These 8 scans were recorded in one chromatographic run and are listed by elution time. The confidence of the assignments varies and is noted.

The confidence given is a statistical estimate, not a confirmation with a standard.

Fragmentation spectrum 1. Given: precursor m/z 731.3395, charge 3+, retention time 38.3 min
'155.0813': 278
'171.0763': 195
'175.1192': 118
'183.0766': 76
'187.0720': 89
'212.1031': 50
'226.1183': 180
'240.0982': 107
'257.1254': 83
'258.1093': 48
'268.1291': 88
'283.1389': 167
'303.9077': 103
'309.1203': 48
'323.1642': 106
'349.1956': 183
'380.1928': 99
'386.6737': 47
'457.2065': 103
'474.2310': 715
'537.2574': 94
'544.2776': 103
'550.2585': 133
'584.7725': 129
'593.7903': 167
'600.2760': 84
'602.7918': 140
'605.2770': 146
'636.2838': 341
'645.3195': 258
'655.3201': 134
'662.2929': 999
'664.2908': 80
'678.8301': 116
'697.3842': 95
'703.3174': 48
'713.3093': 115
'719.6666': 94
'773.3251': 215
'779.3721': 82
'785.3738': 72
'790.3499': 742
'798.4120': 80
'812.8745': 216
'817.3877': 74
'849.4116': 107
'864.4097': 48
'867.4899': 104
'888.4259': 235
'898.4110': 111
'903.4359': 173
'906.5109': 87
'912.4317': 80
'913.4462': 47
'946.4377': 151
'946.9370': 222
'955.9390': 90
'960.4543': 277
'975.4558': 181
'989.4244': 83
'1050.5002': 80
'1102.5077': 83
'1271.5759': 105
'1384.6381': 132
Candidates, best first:
1. GPAGPP[Oxidation]GPP[Oxidation]GASGSP[Oxidation]GLQGMP[Oxidation]GER - more likely than not, 70%
Neutral mass: 2190.997 Da
Fragment ions: y6+ = 662.2929; y7+ = 790.3499; y4+ = 474.2310; b2+ = 155.0813; y9+ = 960.4543; b11+ = 888.4259; y20-NH3++ = 946.9370; y17-H2O++ = 812.8745; y7-NH3+ = 773.3251; int P[Oxidation]G = 171.0763; b12+ = 975.4558; b3+ = 226.1183; y8+ = 903.4359; b4+ = 283.1389; y20-H2O++ = 946.4377; y5+ = 605.2770; b7+ = 550.2585; b17-H2O+ = 1384.6381; y1+ = 175.1192; y19-NH3++ = 898.4110; int GSP[Oxidation]-H2O = 240.0982; b16-H2O+ = 1271.5759; y4-NH3+ = 457.2065; b5+ = 380.1928; y10++ = 537.2574; int GE = 187.0720; int GPP[Oxidation] = 268.1291; y12-H2O++ = 600.2760; b10+ = 817.3877; int GSP[Oxidation] = 258.1093; y7-H2O++ = 386.6737

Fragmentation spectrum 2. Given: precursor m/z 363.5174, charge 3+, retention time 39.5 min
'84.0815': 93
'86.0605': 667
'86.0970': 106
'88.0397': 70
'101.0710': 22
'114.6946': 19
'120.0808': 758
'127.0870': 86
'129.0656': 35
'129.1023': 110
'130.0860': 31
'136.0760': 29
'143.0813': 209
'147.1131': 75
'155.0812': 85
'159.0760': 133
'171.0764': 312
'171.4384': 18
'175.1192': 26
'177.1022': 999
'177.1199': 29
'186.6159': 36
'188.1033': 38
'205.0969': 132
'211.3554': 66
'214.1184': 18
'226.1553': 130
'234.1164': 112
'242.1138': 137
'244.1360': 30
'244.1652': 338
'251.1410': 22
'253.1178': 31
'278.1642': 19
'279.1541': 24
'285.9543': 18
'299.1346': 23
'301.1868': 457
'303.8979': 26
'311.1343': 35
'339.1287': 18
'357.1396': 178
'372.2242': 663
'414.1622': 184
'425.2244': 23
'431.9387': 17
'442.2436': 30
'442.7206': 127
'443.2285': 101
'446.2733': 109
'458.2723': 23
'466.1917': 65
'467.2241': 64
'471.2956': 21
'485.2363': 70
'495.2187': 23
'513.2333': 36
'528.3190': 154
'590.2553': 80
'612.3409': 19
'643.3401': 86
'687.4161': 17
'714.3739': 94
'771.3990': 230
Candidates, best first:
1. GFP[Oxidation]GADGVAGPK - highly likely, 90%
Mods: oxidation on P3
Formula: C48H73N13O16
Error: +0.5 ppm
Protein's organism: Mus musculus
Neutral mass: 1087.530 Da
Fragment ions: a2+ = 177.1022; imm(F) = 120.0808; y4+ = 372.2242; y3+ = 301.1868; y2+ = 244.1652; int P[Oxidation]G = 171.0764; y9+ = 771.3990; int P[Oxidation]G-CO = 143.0813; int P[Oxidation]GADG = 414.1622; int P[Oxidation]GAD = 357.1396; y6+ = 528.3190; int P[Oxidation]GA = 242.1138; b2+ = 205.0969; y2-H2O+ = 226.1553; y1-H2O+ = 129.1023; y8+ = 714.3739; imm(K-NH3) = 84.0815; int GP-CO = 127.0870; y7+ = 643.3401; int GP = 155.0812; y1+ = 147.1131; imm(D) = 88.0397; int P[Oxidation]GADGV = 513.2333; y4++ = 186.6159; int GA = 129.0656; y1-NH3+ = 130.0860; int GA-CO = 101.0710; y5+ = 471.2956

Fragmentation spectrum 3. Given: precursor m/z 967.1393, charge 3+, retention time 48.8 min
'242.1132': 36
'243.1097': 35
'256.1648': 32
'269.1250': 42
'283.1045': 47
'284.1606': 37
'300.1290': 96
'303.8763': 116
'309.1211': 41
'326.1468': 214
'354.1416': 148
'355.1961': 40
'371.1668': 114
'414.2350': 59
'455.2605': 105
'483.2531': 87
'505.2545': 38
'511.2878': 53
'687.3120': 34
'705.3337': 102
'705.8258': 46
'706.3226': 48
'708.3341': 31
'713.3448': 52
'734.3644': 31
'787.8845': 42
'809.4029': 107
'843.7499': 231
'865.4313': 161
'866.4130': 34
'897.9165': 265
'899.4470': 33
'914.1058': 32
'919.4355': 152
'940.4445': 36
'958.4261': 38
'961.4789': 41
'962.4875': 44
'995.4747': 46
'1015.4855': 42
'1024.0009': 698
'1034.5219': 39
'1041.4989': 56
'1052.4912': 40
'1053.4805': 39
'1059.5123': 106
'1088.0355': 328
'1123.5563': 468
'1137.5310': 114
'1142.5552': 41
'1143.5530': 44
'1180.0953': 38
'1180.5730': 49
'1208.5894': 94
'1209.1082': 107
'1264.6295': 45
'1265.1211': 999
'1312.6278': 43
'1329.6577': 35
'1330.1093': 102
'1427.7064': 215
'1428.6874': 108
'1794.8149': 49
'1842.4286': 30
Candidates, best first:
1. GANGAP[Oxidation]GIAGAP[Oxidation]GFP[Oxidation]GARGPSGPQGPSGPP[Oxidation]GPK - less likely, 35%
Neutral mass: 2898.396 Da
Fragment ions: y28++ = 1265.1211; y22++ = 1024.0009; y25++ = 1123.5563; y24++ = 1088.0355; y19++ = 865.4313; b5-NH3+ = 354.1416; b5+ = 371.1668; y9+ = 809.4029; y23++ = 1059.5123; b4+ = 300.1290; y27++ = 1208.5894; int P[Oxidation]GIAGA = 483.2531; y4+ = 414.2350; y5+ = 511.2878; b4-NH3+ = 283.1045; y22-NH3++ = 1015.4855; p-NH3+++ = 961.4789; int AP[Oxidation]GI = 355.1961; y11+ = 1034.5219; y26++ = 1180.0953; y3-NH3+ = 284.1606; int GAP[Oxidation] = 242.1132; b3+ = 243.1097; b9-NH3+ = 708.3341

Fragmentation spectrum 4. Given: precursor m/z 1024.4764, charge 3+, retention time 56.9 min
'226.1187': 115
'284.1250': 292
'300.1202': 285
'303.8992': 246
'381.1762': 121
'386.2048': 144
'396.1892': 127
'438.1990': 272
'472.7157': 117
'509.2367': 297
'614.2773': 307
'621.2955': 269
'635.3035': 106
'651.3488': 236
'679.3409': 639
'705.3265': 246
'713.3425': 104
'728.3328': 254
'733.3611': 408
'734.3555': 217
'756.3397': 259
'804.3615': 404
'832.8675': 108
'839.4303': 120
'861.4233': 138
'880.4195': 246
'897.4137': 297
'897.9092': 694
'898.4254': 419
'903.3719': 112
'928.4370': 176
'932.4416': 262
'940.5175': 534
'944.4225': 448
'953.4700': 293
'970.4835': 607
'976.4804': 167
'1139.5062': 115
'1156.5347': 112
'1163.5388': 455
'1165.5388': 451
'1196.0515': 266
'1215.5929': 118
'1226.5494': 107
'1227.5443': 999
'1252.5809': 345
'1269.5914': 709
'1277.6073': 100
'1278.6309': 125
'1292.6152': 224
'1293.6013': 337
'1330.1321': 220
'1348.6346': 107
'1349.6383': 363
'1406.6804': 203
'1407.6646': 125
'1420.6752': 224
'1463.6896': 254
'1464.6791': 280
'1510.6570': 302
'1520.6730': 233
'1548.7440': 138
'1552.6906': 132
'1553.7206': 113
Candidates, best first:
1. GPP[Oxidation]GPAGAP[Oxidation]GPQGFQGNPGEP[Oxidation]GEP[Oxidation]GVSGPMGPR - less likely, 25%
Neutral mass: 3070.407 Da
Fragment ions: y13+ = 1269.5914; y10+ = 970.4835; y13-NH3+ = 1252.5809; y10-NH3+ = 953.4700; b8+ = 621.2955; y15++ = 728.3328; b9+ = 734.3555; y16+ = 1552.6906; y9-H2O+ = 839.4303; y12-NH3+ = 1139.5062; y12+ = 1156.5347; b15+ = 1348.6346; y13++ = 635.3035

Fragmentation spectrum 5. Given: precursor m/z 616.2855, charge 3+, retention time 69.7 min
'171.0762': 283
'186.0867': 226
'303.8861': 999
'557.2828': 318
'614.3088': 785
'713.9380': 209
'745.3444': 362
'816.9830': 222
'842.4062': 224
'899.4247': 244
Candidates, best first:
1. AGGAQMGVM[Oxidation]QGPMGPMGPR via the M+1 peak - about even, 50%
2. AGGAQM[Oxidation]GVMQGPMGPMGPR via the M+1 peak - about even, 40%
Protein's organism: Mus musculus
Neutral mass: 1845.835 Da (M+1 peak)
Fragment ions for the leading candidate: y6+ = 614.3088; y7+ = 745.3444; y5+ = 557.2828; y9+ = 899.4247; b3+ = 186.0867; y8+ = 842.4062

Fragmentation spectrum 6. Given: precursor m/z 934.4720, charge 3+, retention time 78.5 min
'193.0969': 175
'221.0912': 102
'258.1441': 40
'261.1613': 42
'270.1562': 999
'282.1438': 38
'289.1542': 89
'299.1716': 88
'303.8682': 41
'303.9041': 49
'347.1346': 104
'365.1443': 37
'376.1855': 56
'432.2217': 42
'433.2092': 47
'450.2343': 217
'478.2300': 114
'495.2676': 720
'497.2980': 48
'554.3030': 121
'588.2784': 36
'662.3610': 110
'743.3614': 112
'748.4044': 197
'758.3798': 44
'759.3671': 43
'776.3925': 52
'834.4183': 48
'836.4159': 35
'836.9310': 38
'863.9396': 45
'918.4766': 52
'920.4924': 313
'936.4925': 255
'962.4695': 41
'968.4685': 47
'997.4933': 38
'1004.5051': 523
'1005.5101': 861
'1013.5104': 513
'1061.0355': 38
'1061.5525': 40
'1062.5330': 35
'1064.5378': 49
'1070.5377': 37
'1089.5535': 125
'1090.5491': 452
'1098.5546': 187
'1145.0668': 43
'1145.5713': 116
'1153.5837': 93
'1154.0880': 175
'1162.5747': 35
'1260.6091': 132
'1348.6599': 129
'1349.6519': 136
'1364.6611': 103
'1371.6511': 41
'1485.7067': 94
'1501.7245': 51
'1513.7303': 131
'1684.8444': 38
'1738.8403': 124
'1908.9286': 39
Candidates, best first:
1. GYSGLQGLP[Oxidation]GLAGLHGDQGAP[Oxidation]GP[Oxidation]VGPAGPR - less likely, 35%
Neutral mass: 2800.394 Da
Fragment ions: y22-H2O++ = 1004.5051; y22++ = 1013.5104; y10+ = 936.4925; a5+ = 450.2343; y24++ = 1098.5546; y25-NH3++ = 1154.0880; a2+ = 193.0969; y24-H2O++ = 1089.5535; y6+ = 554.3030; b5+ = 478.2300; b4-H2O+ = 347.1346; y15+ = 1364.6611; b2+ = 221.0912; y25-H2O++ = 1153.5837; int GLQ = 299.1716; b8+ = 776.3925; y16+ = 1501.7245; y12+ = 1064.5378; b8-H2O+ = 758.3798; b8-NH3+ = 759.3671; int SGL = 258.1441; y23-NH3++ = 1061.5525; y23-H2O++ = 1061.0355; b4+ = 365.1443; b6-H2O+ = 588.2784; y25++ = 1162.5747; y18++ = 836.4159

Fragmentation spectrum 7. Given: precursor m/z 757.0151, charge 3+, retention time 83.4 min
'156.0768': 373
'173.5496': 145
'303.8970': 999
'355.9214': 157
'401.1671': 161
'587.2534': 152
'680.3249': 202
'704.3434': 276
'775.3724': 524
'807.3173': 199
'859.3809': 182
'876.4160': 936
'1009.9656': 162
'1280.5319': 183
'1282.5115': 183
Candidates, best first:
1. TGLDSPTGFDSSDITANSFTVH - about even, 60%
Neutral mass: 2268.023 Da
Fragment ions: b9+ = 876.4160; y7+ = 775.3724; y1+ = 156.0768; y6+ = 704.3434; b13+ = 1280.5319; y8-NH3+ = 859.3809; int DSPT = 401.1671

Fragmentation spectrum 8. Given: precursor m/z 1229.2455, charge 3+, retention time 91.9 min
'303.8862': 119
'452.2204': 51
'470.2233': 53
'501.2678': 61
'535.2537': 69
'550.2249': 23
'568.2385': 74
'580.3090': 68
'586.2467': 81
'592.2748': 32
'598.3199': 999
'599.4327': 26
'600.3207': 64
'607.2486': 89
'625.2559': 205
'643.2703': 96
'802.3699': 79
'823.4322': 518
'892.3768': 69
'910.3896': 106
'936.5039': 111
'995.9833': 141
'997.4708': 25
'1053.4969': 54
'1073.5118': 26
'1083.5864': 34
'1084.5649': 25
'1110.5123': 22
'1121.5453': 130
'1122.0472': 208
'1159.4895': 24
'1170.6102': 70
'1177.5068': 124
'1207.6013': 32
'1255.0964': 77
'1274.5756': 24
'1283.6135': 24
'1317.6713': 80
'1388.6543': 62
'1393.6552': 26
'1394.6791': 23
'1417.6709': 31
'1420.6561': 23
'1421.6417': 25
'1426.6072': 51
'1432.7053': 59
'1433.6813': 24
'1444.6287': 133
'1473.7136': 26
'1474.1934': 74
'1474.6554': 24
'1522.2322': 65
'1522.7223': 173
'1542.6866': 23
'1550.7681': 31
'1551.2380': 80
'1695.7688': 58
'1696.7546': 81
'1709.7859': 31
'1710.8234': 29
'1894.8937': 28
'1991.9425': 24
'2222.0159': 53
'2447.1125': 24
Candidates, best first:
1. TGDSGPAGPP[Oxidation]GPP[Oxidation]GPP[Oxidation]GPPGPPSGGYDFSFLPQPPQEK - less likely, 35%
Neutral mass: 3684.715 Da
Fragment ions: y5+ = 598.3199; y7+ = 823.4322; y21++ iso1 = 1122.0472; b8-H2O+ = 625.2559; y30++ iso1 = 1522.7223; y18++ = 995.9833; b17+ = 1444.6287; y21++ = 1121.5453; b14+ = 1177.5068; y8+ = 936.5039; b11+ = 910.3896; b8+ = 643.2703; b7+ = 586.2467; y11+ = 1317.6713; y24++ = 1255.0964; b7-H2O+ = 568.2385; y10+ = 1170.6102; int PP[Oxidation]GPP[Oxidation]G = 535.2537; b11-H2O+ = 892.3768; y5-H2O+ = 580.3090; y30++ = 1522.2322; y27++ = 1388.6543; y4+ = 501.2678; y12+ = 1432.7053; b20+ = 1695.7688; b17-H2O+ = 1426.6072; y9+ = 1083.5864; y31++ = 1550.7681; y15+ = 1709.7859; y29++ = 1473.7136; b14-H2O+ = 1159.4895; y25++ = 1283.6135; b15+ = 1274.5756

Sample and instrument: Organism(s): Mus musculus. Sample details: strain: C57BL/6J; genotype: wild type; material: peritoneum; site: distant wound; treatment: surface matrix labeling with NHS-biotin and distant injury; time: 24 hours post injury; extract: streptavidin pulldown of biotin-labeled matrix. The digesting enzyme was trypsin. The spectra come from Q Exactive HF, and fragmentation was by HCD.